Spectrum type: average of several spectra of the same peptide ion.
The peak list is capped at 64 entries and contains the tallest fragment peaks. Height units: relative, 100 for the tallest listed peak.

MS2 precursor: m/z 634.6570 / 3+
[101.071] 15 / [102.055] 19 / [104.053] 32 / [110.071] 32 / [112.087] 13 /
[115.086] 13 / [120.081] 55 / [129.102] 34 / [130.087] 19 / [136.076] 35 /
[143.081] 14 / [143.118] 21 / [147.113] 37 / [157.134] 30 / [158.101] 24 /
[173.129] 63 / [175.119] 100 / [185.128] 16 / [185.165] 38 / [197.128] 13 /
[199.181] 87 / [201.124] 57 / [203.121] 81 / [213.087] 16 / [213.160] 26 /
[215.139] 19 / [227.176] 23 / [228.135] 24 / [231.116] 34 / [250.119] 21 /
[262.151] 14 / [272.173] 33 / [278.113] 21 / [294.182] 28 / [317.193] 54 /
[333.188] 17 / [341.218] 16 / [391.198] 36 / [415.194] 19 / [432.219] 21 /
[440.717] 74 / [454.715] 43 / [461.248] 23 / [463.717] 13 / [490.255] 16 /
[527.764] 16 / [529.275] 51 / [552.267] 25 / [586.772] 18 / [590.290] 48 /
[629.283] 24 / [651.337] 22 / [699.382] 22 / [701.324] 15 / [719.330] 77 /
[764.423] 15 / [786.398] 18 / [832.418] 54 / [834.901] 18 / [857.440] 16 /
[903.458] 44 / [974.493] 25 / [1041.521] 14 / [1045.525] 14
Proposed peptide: SLVQESAAAAAALEEQASR
Assignment confidence: 0.99
Formula: C78H132N24O31; Calculated mass: 1900.9490 Da; Intensity explained: 33%
What each peak is: y1 at 175.119, y2 at 262.151, y3 at 333.188, y4 at 461.248, y5 at 590.290, y6 at 719.330, y7 at 832.418, y8 at 903.458, y9 at 974.493, y10 at 1045.525, b2 at 201.124, b8 at 786.398, b9 at 857.440, y6-H2O at 701.324, a2 at 173.129, internal-LVQ at 341.218, immonium Q at 101.071, immonium E at 102.055, immonium R-NH3 at 112.087

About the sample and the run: The sample was sourced from Escherichia coli. MS/MS fragmentation: HCD.